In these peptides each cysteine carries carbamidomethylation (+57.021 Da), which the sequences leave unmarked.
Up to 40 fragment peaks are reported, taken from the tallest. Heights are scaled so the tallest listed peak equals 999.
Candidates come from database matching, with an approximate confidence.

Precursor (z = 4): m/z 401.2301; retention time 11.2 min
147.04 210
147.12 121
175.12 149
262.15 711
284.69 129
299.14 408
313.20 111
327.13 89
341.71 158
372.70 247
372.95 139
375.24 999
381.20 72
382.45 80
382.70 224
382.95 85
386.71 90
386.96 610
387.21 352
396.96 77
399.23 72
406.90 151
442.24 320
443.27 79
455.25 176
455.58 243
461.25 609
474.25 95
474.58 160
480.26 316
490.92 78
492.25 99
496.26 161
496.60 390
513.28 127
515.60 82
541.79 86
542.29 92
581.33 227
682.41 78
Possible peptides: not identified

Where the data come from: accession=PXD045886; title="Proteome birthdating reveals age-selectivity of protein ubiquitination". Sample organism: Homo sapiens. Experimental condition: treatment: vehicle (DMSO). Proteins were digested with trypsin. Measured on Orbitrap Fusion Lumos (HCD).